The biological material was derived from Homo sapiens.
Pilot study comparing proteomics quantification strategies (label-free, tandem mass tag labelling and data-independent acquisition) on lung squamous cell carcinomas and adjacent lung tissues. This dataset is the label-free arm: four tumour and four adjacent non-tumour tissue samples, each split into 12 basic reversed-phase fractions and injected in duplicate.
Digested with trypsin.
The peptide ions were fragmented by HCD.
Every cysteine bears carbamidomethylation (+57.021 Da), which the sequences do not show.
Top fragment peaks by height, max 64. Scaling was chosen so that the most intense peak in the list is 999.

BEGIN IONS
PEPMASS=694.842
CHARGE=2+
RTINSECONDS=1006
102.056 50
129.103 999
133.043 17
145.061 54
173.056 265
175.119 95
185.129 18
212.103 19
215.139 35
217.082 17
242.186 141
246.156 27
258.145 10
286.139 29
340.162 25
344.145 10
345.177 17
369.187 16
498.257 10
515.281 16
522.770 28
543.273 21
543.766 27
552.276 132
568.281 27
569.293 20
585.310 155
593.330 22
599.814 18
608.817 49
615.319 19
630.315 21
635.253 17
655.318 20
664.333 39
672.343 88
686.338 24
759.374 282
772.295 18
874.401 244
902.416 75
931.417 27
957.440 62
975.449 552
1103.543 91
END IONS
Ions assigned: 175.119 (y1), 246.156 (y2), 585.310 (y5), 672.343 (y6), 759.374 (y7), 874.401 (y8), 975.449 (y9), 1103.543 (y10), 552.276 (y10++), 608.817 (y11++), 173.056 (b1), 286.139 (b2), 515.281 (b4), 630.315 (b5), 568.281 (y5-NH3), 655.318 (y6-NH3), 957.440 (y9-H2O), 543.273 (y10-H2O++), 543.766 (y10-NH3++), 599.814 (y11-H2O++), 498.257 (b4-NH3), 145.061 (a1), 258.145 (a2), 212.103 (int(PN)), 217.082 (int(TD)), 242.186 (int(LK)), 340.162 (int(PNQ)), 345.177 (int(KTD)), 102.056 (Imm-E)
Best candidate: [Carbamyl]-ELKTDSSPNQAR
Match probability: 0.99
Molecular formula: C55H93N19O23
Calculated mass: 1387.6692 Da
Matched intensity: 65%
Cleavages seen: 9 of 11
From protein: Polypyrimidine tract-binding protein 1 (PTBP1, P26599)
Protein positions: 135-146
Species: Homo sapiens
Order taken from the database: P8-Q10